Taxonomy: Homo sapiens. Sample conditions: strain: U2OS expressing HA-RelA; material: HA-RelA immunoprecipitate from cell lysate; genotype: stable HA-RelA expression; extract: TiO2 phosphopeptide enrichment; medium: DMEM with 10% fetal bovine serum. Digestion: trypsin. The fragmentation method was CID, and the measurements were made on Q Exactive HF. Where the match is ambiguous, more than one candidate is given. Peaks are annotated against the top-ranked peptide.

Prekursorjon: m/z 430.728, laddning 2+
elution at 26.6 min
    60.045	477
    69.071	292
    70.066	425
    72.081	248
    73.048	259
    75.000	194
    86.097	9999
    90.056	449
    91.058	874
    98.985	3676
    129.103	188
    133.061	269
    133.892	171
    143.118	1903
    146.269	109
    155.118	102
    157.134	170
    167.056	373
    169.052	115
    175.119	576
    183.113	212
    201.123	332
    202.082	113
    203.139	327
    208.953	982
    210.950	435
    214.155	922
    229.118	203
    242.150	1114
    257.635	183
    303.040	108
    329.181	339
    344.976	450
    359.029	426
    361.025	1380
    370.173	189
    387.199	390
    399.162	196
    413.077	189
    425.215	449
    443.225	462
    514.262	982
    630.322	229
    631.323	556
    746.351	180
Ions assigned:
60.045,imm S
86.097,imm L/I
90.056,y1
143.118,a1
183.113,SI-H2O internal
201.123,SI internal
202.082,SN internal
203.139,y2
214.155,a2
242.150,b2
329.181,b3
425.215,b4-H2O
443.225,b4
514.262,b5
Plausible peptides:
1. (cam)-IASNAGSIA, favoured, 75%
2. something else, outside chance, 25%